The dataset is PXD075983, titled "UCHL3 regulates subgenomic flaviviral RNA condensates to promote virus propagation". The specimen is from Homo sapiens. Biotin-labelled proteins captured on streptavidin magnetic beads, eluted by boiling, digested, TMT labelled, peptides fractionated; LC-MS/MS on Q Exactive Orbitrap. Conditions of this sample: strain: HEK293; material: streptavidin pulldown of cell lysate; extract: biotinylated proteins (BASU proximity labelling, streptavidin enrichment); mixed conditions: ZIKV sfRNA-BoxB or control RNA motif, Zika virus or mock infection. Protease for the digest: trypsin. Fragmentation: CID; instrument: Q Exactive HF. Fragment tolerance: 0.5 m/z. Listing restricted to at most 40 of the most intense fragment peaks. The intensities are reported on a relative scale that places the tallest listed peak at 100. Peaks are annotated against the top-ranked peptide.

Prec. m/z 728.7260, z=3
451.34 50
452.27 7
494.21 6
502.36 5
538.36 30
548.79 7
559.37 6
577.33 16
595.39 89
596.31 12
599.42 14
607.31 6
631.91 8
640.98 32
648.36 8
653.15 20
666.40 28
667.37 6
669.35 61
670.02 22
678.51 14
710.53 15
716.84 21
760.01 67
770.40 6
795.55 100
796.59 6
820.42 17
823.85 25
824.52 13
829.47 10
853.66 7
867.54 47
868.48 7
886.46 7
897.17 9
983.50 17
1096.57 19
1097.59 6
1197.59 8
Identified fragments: 451.34: y1 +K[TMTpro], 538.36: y2 +S, 595.39: y3 +G, 666.40: y4 +A, 829.47: y5 +Y, 886.46: y6 +G, 494.21: y7^2+ +T, 820.42: b4, 983.50: b5 +Y, 1096.57: b6 +L, 548.79: b6^2+, 1197.59: b7 +T, 599.42: b7^2+, 678.51: b9^2+ +TG, 760.01: b10^2+ +Y, 795.55: b11^2+ +A, 823.85: b12^2+ +G, 867.54: b13^2+ +S, 577.33: y3-H2O, 648.36: y4-H2O, 640.98: b8-H2O^2+, 669.35: b9-H2O^2+, 452.27: y1 M+1, 596.31: y3 M+1, 667.37: y4 M+1, 1097.59: b6 M+1
Peptide: [TMTpro]-C[Carbamidomethyl]QNIYLTTGYAGSK[TMTpro] (prob. 99%)
Chemical formula: C84[13C]14H156N20[15N]4O29S | Calculated monoisotopic mass: 2183.1542 Da | Matched intensity: 82% | Bonds covered: 10 of 13 | Source protein: NF-kappa-B-repressing factor (NKRF, O15226) | Residues: 246-259 | Order not fixed by the main ion series: C1-I4